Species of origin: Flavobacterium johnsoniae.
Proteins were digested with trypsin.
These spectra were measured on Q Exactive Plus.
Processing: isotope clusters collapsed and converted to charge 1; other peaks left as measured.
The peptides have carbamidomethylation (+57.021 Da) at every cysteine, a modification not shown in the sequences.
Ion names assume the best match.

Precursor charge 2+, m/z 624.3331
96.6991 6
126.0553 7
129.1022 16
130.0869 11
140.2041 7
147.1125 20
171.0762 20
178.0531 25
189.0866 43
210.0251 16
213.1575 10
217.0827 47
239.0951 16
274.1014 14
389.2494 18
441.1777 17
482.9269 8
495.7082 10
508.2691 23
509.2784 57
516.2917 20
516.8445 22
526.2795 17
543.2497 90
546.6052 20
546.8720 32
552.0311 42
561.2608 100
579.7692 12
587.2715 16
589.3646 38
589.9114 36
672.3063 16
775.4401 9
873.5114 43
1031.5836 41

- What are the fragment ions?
  * 147.1125 = y1
* 389.2494 = y3
* 589.3646 = y5
* 873.5114 = y8
* 1031.5836 = y10
* 516.2917 = y10(2+)
* 217.0827 = b2
* 274.1014 = b3
* 129.1022 = y1-H2O
* 130.0869 = y1-NH3
* 189.0866 = a2

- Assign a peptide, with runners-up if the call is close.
  SEGTGNITVNKK
ID confidence: firm

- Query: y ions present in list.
  y1, y3, y5, y8 and y10.

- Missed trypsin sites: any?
  1, after K11.